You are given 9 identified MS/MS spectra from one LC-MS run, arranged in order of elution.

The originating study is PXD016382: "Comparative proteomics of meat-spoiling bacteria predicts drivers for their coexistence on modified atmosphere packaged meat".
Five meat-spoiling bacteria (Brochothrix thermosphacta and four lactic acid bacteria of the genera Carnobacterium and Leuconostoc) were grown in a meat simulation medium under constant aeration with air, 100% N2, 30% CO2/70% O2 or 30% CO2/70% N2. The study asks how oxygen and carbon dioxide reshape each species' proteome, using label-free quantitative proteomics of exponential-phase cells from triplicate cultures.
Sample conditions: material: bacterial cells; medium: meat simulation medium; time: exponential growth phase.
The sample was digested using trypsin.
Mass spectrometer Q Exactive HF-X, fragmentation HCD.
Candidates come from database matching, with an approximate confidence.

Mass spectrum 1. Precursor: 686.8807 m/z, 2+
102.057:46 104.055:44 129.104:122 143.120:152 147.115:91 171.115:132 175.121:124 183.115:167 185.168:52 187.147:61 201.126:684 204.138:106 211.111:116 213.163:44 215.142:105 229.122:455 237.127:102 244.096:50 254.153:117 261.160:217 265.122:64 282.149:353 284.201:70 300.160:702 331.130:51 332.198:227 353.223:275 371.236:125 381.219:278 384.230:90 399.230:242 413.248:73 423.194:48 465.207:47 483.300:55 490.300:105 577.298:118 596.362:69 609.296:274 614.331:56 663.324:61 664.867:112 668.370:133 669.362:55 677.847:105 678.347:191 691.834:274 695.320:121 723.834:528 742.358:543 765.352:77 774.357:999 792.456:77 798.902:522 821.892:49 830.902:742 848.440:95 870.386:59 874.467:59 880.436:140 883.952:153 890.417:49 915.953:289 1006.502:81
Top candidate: TYEAVGRPLPNR (0.90)
Monoisotopic mass: 1371.7259 Da
Error: +15.2 ppm
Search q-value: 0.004
Matched peaks: 102.057 = imm E; 175.121 = y_1; 237.127 = a_2; 265.122 = b_2; 465.207 = b_4; 490.300 = y_9++; 596.362 = y_5; 792.456 = y_7-NH3

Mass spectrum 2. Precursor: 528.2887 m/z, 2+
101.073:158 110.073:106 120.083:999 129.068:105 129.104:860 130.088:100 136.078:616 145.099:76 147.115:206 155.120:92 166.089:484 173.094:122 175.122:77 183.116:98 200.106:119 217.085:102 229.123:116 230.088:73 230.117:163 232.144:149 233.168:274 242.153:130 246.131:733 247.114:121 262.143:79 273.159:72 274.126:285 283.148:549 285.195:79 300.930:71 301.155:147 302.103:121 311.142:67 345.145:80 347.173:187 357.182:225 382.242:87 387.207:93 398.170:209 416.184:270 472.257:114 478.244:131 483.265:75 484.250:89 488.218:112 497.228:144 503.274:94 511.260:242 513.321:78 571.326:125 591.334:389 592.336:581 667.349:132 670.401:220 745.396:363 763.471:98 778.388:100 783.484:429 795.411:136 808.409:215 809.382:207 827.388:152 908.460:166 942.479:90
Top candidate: IFQTYQQK (0.95)
Monoisotopic mass: 1054.5447 Da
Error: +17.1 ppm
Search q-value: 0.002
Matched peaks: 120.083 = imm F; 130.088 = y_1-NH3; 136.078 = imm Y; 147.115 = y_1; 233.168 = a_2; 472.257 = b_4-H2O; 667.349 = y_5; 778.388 = y_6-NH3; 795.411 = y_6; 942.479 = y_7

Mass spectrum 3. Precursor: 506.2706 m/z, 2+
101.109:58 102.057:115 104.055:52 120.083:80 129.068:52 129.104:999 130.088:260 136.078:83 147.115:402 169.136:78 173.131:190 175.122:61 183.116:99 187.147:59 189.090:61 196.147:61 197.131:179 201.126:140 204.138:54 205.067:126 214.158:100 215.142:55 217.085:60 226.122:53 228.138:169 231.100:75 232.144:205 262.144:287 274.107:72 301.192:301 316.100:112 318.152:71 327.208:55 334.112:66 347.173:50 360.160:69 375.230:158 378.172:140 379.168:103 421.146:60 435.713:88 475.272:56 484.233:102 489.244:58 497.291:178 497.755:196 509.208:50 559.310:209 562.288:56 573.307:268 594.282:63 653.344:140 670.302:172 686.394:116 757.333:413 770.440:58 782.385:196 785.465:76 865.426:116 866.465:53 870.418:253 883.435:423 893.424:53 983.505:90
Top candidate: KTEFMLDK (0.99)
Monoisotopic mass: 1010.5107 Da
Error: +15.8 ppm
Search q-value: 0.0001
Matched peaks: 101.109 = a_1; 102.057 = imm E; 104.055 = imm M; 120.083 = imm F; 129.104 = y_1-H2O; 130.088 = y_1-NH3; 147.115 = y_1; 262.144 = y_2; 360.160 = int. TEF-H2O; 375.230 = y_3; 378.172 = int. TEF; 489.244 = y_4-NH3; 497.755 = precursor-NH3++; 653.344 = y_5; 782.385 = y_6; 865.426 = b_7; 883.435 = y_7
Further peaks fit a co-eluting peptide: LSEGM[+15.9949]ILSGEHDGR [z=3] - 175.122 = y_1; 201.126 = b_2; 232.144 = y_2; 347.173 = y_3; 484.233 = y_4; 670.302 = y_6; 757.333 = y_7; 870.418 = y_8; 983.505 = y_9

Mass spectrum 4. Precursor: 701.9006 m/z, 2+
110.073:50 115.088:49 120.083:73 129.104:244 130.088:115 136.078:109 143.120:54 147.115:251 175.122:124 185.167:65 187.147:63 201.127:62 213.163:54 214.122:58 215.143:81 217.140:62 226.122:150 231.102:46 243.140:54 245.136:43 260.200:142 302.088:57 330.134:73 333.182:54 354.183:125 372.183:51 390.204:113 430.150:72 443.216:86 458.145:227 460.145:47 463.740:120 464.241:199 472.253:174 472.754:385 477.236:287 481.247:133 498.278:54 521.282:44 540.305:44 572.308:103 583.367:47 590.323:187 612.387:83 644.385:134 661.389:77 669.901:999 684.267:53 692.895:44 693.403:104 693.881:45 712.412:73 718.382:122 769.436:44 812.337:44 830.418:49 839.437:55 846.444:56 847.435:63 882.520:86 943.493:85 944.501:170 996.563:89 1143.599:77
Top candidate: DRVIVEGINM[+15.9949]IK (0.98)
Monoisotopic mass: 1401.7650 Da
Error: +15.4 ppm
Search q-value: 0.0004
Matched peaks: 129.104 = y_1-H2O; 130.088 = y_1-NH3; 147.115 = y_1; 260.200 = y_2; 354.183 = b_3-NH3; 521.282 = y_4; 572.308 = b_10++; 583.367 = b_5; 612.387 = y_11-CH4SO++; 644.385 = y_11++; 669.901 = precursor-CH4SO++; 692.895 = precursor-H2O++; 712.412 = b_6; 769.436 = b_7; 882.520 = b_8; 996.563 = b_9; 1143.599 = b_10

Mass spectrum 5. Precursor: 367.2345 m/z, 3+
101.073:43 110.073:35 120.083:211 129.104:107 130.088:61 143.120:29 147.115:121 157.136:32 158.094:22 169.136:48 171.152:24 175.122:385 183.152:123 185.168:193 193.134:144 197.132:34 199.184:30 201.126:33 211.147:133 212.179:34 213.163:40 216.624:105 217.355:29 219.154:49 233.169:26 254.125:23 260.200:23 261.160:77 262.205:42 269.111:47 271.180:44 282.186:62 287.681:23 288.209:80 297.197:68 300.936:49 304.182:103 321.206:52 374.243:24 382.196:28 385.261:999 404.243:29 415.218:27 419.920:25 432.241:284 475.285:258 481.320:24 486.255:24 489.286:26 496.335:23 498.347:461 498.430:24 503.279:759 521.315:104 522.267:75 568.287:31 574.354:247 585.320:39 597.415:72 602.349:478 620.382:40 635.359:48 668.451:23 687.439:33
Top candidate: RFQAVLPLR (0.99)
Monoisotopic mass: 1098.6662 Da
Error: +14.0 ppm
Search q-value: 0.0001
Matched peaks: 101.073 = imm Q; 120.083 = imm F; 158.094 = y_1-NH3; 175.122 = y_1; 183.152 = int. LP-CO; 185.168 = int. VL-CO; 193.134 = y_3++; 211.147 = int. LP; 213.163 = int. VL; 216.624 = b_3++; 271.180 = y_2-NH3; 288.209 = y_2; 304.182 = b_2; 385.261 = y_3; 404.243 = a_3; 415.218 = b_3-NH3; 432.241 = b_3; 475.285 = a_4; 481.320 = y_4-NH3; 486.255 = b_4-NH3; 498.347 = y_4; 503.279 = b_4; 574.354 = a_5; 585.320 = b_5-NH3; 597.415 = y_5; 602.349 = b_5; 668.451 = y_6

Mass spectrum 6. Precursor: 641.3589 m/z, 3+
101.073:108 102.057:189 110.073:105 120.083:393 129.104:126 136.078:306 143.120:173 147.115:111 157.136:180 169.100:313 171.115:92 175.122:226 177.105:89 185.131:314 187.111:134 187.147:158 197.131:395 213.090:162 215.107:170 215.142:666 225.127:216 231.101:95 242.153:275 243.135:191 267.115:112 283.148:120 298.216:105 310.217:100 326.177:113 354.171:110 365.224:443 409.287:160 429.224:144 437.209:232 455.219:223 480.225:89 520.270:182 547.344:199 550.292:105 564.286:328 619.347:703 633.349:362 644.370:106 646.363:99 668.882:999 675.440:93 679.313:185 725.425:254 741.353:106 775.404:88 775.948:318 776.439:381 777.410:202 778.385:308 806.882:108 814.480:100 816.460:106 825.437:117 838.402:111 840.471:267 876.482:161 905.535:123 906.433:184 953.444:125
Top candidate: ELETIVGFQTEKPFKR (0.99)
Monoisotopic mass: 1921.0309 Da
Error: +12.5 ppm
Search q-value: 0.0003
Matched peaks: 101.073 = imm Q; 102.057 = a_1; 120.083 = imm F; 175.122 = y_1; 215.142 = a_2; 225.127 = b_2-H2O; 243.135 = b_2; 354.171 = b_3-H2O; 455.219 = b_4-H2O; 547.344 = y_4; 619.347 = y_10++; 668.882 = y_11++; 675.440 = y_5; 725.425 = y_12++; 775.948 = y_13++; 840.471 = y_14++; 905.535 = y_7

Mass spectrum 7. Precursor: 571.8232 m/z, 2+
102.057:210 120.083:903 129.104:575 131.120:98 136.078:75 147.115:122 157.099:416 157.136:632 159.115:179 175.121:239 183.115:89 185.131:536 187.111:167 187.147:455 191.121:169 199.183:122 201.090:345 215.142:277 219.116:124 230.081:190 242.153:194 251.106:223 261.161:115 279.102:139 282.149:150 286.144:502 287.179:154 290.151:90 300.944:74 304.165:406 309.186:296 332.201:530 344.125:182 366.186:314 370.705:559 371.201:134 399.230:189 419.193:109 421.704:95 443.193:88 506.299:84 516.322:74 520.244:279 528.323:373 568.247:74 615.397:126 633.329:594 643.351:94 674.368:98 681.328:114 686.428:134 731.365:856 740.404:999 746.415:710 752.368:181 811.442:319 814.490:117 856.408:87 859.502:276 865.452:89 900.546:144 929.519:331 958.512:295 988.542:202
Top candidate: ALFAPDGPLNK (0.99)
Monoisotopic mass: 1141.6132 Da
Error: +16.3 ppm
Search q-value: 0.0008
Matched peaks: 120.083 = imm F; 129.104 = y_1-H2O; 147.115 = y_1; 157.136 = a_2; 185.131 = b_2; 261.161 = y_2; 332.201 = b_3; 370.705 = y_7++; 528.323 = y_5; 643.351 = y_6; 740.404 = y_7; 811.442 = y_8; 958.512 = y_9
Further peaks fit a co-eluting peptide: DYLAIYDDR [z=2] - 175.121 = y_1; 279.102 = b_2; 290.151 = y_2; 568.247 = y_4; 681.328 = y_5; 752.368 = y_6; 865.452 = y_7

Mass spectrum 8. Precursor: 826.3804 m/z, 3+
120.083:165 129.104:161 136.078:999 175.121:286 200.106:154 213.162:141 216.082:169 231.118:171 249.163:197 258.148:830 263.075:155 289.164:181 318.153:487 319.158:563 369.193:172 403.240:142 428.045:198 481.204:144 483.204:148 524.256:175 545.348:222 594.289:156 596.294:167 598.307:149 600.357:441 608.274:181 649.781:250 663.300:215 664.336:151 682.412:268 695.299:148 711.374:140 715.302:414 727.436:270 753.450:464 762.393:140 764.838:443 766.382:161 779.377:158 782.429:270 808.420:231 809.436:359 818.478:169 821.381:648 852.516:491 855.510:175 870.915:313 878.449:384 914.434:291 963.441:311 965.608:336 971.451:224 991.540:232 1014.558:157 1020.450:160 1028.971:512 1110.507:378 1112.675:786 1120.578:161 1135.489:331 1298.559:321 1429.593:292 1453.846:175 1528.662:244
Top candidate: SGLYDNSVIVMYGDHYGTSENR (0.90)
Monoisotopic mass: 2476.0965 Da
Error: +9.2 ppm
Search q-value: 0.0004
Matched peaks: 136.078 = imm Y; 175.121 = y_1; 213.162 = int. VI; 231.118 = int. VM; 258.148 = b_3; 289.164 = y_2; 649.781 = y_11++; 715.302 = y_12++; 764.838 = y_13++; 821.381 = y_14++; 870.915 = y_15++; 914.434 = y_16++; 963.441 = y_8; 971.451 = y_17++; 1020.450 = y_18-NH3++; 1028.971 = y_18++; 1110.507 = y_19++; 1135.489 = y_10; 1298.559 = y_11; 1429.593 = y_12; 1528.662 = y_13
Further peaks fit a co-eluting peptide: AQGGNIFIVAHGVTIR [z=2] - 200.106 = b_2; 545.348 = y_5; 682.412 = y_6; 753.450 = y_7; 852.516 = y_8; 1112.675 = y_10; 1453.846 = y_14

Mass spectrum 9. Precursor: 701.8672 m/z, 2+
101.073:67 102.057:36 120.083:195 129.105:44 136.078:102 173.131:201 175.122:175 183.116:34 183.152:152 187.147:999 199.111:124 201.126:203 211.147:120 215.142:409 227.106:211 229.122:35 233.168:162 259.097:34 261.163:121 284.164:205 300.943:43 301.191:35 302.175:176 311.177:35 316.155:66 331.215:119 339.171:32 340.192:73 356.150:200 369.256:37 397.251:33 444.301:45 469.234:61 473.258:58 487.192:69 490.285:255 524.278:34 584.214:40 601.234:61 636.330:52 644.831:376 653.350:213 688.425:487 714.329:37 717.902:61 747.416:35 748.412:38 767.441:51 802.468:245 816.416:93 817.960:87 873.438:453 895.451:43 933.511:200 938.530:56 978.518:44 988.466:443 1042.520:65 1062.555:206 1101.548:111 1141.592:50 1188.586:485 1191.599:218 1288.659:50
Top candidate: TLSLDGYYPFAR (0.99)
Monoisotopic mass: 1401.6929 Da
Error: +19.2 ppm
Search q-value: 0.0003
Matched peaks: 120.083 = imm F; 136.078 = imm Y; 173.131 = int. LS-CO; 175.122 = y_1; 183.116 = int. LS-H2O; 187.147 = a_2; 201.126 = int. LS; 215.142 = b_2; 229.122 = int. LD; 284.164 = b_3-H2O; 302.175 = b_3; 316.155 = int. SLD; 397.251 = b_4-H2O; 473.258 = y_4-NH3; 490.285 = y_4; 653.350 = y_5; 816.416 = y_6; 873.438 = y_7; 988.466 = y_8; 1101.548 = y_9; 1188.586 = y_10
Further peaks fit a co-eluting peptide: LPEEMNPFLGVR [z=2] - 211.147 = b_2; 331.215 = y_3; 340.192 = b_3; 444.301 = y_4; 469.234 = b_4; 688.425 = y_6; 802.468 = y_7; 933.511 = y_8; 1062.555 = y_9; 1191.599 = y_10; 1288.659 = y_11